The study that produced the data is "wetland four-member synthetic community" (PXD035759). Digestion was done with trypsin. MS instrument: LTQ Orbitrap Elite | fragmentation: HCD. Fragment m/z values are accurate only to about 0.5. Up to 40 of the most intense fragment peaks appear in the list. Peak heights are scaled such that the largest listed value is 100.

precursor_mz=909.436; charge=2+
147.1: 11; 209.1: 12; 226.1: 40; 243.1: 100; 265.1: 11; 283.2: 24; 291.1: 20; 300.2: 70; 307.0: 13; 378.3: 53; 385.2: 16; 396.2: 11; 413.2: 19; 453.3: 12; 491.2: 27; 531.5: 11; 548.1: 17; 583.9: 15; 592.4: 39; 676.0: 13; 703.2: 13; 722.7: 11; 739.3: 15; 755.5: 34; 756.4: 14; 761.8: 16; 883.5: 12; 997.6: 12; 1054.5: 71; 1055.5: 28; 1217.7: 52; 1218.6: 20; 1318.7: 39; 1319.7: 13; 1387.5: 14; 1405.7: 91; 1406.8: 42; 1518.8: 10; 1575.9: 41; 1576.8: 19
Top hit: NQGLSTYGNQYTLSGSK [almost certain, 99%]
Modifications: none
Monoisotopic mass: 1816.8592 Da
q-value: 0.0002
Protein: cellulase (Ccel_1298, B8I0S8)
Residues: 326-342
Neutral mass: 1816.857 Da
Residues whose order the peaks leave open: N1-Q2, G15-S16
Assignments:
243.1: b2
1405.7: y13
1054.5: y10
300.2: b3
378.3: y4
1217.7: y11
1406.8: y13 13C
1575.9: y15
226.1: b2-NH3
592.4: y6
1318.7: y12
755.5: y7
1055.5: y10 13C
491.2: y5
283.2: b3-NH3
1218.6: y11 13C
291.1: y3
413.2: b4
1576.8: y15 13C
385.2: a4
1387.5: y13-H2O
756.4: y7 13C
703.2: y13²⁺
1319.7: y12 13C
997.6: y9
883.5: y8
396.2: b4-NH3
147.1: y1
1518.8: y14